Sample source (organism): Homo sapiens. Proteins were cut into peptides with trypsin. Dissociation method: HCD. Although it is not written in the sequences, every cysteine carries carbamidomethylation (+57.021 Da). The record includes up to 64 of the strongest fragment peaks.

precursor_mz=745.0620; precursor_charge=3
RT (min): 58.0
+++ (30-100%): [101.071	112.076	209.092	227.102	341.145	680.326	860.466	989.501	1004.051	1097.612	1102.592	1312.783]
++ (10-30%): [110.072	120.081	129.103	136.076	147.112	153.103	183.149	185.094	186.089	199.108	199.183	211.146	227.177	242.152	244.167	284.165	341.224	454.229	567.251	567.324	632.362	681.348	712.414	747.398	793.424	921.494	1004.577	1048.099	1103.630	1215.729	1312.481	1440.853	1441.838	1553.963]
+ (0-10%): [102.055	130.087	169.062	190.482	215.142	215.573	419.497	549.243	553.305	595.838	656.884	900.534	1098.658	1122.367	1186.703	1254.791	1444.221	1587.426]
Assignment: (+42.01)-PSPDQIIQPLLELDQNRSK (0.90)
Formula: C97H161N27O33
Mass error: -4.8 ppm
Species: Homo sapiens
Labelled peaks:
101.071 → imm(Q)
102.055 → imm(E)
112.076 → a1
129.103 → y1-H2O
130.087 → y1-NH3
147.112 → y1
199.108 → a2
209.092 → b2-H2O
227.102 → b2
341.145 → int(PDQ)
454.229 → int(PDQI)
567.251 → b5
680.326 → b6
793.424 → b7
860.466 → y7
989.501 → y8
1004.051 → y17++
1102.592 → y9